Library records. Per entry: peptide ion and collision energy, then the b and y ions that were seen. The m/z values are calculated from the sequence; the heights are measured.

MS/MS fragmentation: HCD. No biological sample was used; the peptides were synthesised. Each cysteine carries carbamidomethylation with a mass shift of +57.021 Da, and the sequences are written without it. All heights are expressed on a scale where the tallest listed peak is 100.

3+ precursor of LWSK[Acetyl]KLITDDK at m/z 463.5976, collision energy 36
147.113 [45] "y1"
262.140 [100] "y2"
300.171 [16] "b2"
377.167 [24] "y3"
478.214 [66] "y4"
501.795 [12] "y8++"
545.311 [23] "y9++"
591.298 [45] "y5"
638.351 [5] "y10++"
685.403 [11] "b5"
704.383 [46] "y6"
832.477 [39] "y7"
1089.615 [11] "y9"

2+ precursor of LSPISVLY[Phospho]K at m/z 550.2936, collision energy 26
201.123 [7] "b2"
298.176 [2] "b3"
390.142 [2] "y2"
450.236 [100] "y7++"
493.752 [6] "y8++"
503.227 [3] "y3"
602.295 [2] "y4"
689.327 [19] "y5"
802.411 [3] "y6"
899.464 [15] "y7"
986.496 [2] "y8"

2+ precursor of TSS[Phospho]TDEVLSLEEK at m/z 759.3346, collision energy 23
147.113 [11] "y1"
189.087 [27] "b2"
276.155 [27] "y2"
405.198 [34] "y3"
518.282 [26] "y4"
572.160 [16] "b5"
605.314 [99] "y5"
701.203 [12] "b6"
708.811 [10] "y12++"
718.398 [100] "y6"
800.271 [15] "b7"
817.467 [48] "y7"
913.355 [17] "b8"
946.509 [29] "y8"
1061.536 [37] "y9"
1162.584 [21] "y10"
1329.582 [32] "y11"

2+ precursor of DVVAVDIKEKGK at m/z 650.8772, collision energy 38
147.113 [4] "y1"
204.134 [16] "y2"
215.103 [100] "b2"
314.171 [49] "b3"
332.229 [19] "y3"
351.729 [4] "y6++"
385.208 [30] "b4"
409.243 [3] "y7++"
458.777 [9] "y8++"
461.272 [23] "y4"
484.277 [2] "b5"
494.295 [12] "y9++"
543.830 [7] "y10++"
589.367 [24] "y5"
599.304 [1] "b6"
702.451 [25] "y6"
817.478 [36] "y7"
916.546 [25] "y8"
987.583 [36] "y9"
1086.652 [14] "y10"

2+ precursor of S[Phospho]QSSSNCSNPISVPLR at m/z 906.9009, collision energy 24
175.119 [7] "y1"
296.064 [5] "b2"
383.096 [3] "b3"
385.256 [100] "y3"
484.324 [13] "y4"
571.356 [27] "y5"
684.440 [3] "y6"
715.856 [2] "y13++"
759.372 [7] "y14++"
781.493 [42] "y7"
895.536 [8] "y8"
982.568 [12] "y9"
1032.309 [5] "b9"
1142.599 [8] "y10"
1242.446 [2] "b11"
1256.642 [8] "y11"
1343.674 [10] "y12"
1428.546 [5] "b13"
1430.706 [7] "y13"

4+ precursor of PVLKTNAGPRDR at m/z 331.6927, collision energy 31
175.119 [29] "y1"
197.128 [11] "b2"
272.154 [3] "y4++"
290.146 [4] "y2"
300.664 [10] "y5++"
336.183 [23] "y6++"
338.853 [4] "y9+++"
376.548 [3] "y10+++"
393.204 [29] "y7++"
443.728 [100] "y8++"
507.776 [84] "y9++"
564.318 [42] "y10++"

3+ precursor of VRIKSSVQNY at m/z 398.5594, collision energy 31
182.081 [100] "y1"
256.177 [20] "b2"
292.698 [13] "b5++"
296.124 [7] "y2"
336.214 [20] "b6++"
369.261 [17] "b3"
385.748 [43] "b7++"
449.777 [18] "b8++"
497.356 [31] "b4"
506.799 [17] "b9++"
584.388 [10] "b5"
671.420 [11] "b6"
770.488 [10] "b7"

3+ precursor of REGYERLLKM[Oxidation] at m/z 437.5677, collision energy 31
166.053 [41] "y1"
286.151 [2] "b2"
294.148 [7] "y2"
338.712 [3] "y5++"
343.172 [5] "b3"
396.193 [20] "b6++"
407.232 [4] "y3"
452.735 [16] "b7++"
506.236 [7] "b4"
509.277 [44] "b8++"
520.316 [2] "y4"
573.325 [100] "b9++"
577.797 [1] "y9++"
635.278 [4] "b5"

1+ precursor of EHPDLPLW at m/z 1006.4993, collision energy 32
267.109 [100] "b2"
318.181 [9] "y2"
415.234 [90] "y3"
479.188 [67] "b4"
528.318 [11] "y4"
592.273 [75] "b5"
740.398 [31] "y6"
802.409 [14] "b7"

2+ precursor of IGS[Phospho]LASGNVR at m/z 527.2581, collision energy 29
171.113 [10] "b2"
175.119 [5] "y1"
274.187 [1] "y2"
302.164 [2] "y6++"
338.111 [11] "b3"
388.230 [3] "y3"
445.252 [16] "y4"
532.284 [84] "y5"
603.321 [100] "y6"
716.405 [19] "y7"
883.403 [5] "y8"
940.425 [12] "y9"

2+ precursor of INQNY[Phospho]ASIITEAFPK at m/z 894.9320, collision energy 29
147.113 [9] "y1"
228.134 [25] "b2"
244.166 [100] "y2"
356.193 [23] "b3"
391.234 [26] "y3"
462.271 [24] "y4"
591.314 [8] "y5"
692.361 [81] "y6"
713.265 [27] "b5"
781.369 [36] "y13++"
784.303 [7] "b6"
805.445 [80] "y7"
838.390 [36] "y14++"
918.529 [38] "y8"
984.419 [8] "b8"
1005.562 [76] "y9"
1076.599 [95] "y10"
1319.628 [60] "y11"
1433.671 [66] "y12"
1545.698 [9] "b13"

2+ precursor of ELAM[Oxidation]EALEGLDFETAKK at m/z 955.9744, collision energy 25
147.113 [11] "y1"
243.134 [7] "b2"
275.208 [15] "y2"
314.171 [15] "b3"
346.245 [9] "y3"
447.293 [19] "y4"
461.206 [15] "b4"
576.335 [6] "y5"
590.249 [19] "b5"
661.286 [41] "b6"
723.404 [41] "y6"
774.370 [26] "b7"
799.393 [43] "y14++"
834.911 [76] "y15++"
838.430 [33] "y7"
891.453 [17] "y16++"
903.413 [26] "b8"
951.515 [9] "y8"
1008.536 [100] "y9"
1073.518 [9] "b10"
1137.579 [67] "y10"
1188.545 [13] "b11"
1250.663 [54] "y11"
1321.700 [52] "y12"
1450.742 [26] "y13"
1597.778 [6] "y14"